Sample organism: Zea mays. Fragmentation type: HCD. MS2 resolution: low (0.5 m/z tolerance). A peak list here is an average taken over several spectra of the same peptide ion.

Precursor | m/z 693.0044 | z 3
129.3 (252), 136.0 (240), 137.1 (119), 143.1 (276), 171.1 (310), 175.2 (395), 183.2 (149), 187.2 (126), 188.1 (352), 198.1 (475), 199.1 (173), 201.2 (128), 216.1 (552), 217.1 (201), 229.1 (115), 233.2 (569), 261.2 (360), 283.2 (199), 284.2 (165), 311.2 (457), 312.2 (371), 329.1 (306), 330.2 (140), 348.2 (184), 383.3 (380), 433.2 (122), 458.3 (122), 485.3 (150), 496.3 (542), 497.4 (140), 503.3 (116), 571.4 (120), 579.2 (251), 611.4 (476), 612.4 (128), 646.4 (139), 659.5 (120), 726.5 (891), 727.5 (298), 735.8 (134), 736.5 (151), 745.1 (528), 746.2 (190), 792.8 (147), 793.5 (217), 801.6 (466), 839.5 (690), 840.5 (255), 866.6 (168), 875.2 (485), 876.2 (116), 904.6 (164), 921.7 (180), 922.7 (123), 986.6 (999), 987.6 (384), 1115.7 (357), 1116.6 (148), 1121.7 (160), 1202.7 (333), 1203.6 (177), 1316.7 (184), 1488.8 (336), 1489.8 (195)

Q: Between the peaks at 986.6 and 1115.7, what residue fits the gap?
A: The match is glutamate (E): gap 129.1, residue mass 129.0.

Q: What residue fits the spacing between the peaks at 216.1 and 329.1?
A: The two peaks differ by 113.0; this matches leucine or isoleucine (L/I), residue mass 113.1.

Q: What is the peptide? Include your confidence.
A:
* NTIFLGDNSEFLDDLAHR: 99%

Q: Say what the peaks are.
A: 175.2: y1 | 188.1: a2 | 198.1: b2-18 | 216.1: b2 | 311.2: b3-18 | 312.2: y2 | 329.1: b3 | 383.3: y3 | 458.3: b4-18 | 496.3: y4 | 497.4: y4 13C | 571.4: b5-18 | 611.4: y5 | 612.4: y5 13C | 646.4: b6 | 726.5: y6 | 727.5: y6 13C | 745.1: y13^2+ | 801.6: y14^2+ | 839.5: y7 | 840.5: y7 13C | 875.2: y15^2+ | 986.6: y8 | 987.6: y8 13C | 1115.7: y9 | 1116.6: y9 13C | 1202.7: y10 | 1203.6: y10 13C | 1316.7: y11 | 1488.8: y13 | 1489.8: y13 13C

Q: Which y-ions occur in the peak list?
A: y1, y2, y3, y4, y5, y6, y7, y8, y9, y10, y11, y13, y14 and y15.

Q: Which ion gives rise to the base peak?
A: Ion y8 is the peak at m/z 986.6: the last 8 residues (FLDDLAHR), charge 1+.

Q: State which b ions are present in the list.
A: b2, b3 and b6.

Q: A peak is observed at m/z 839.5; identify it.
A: That's y7 at m/z 839.5, in other words the last 7 residues (LDDLAHR), charge 1+.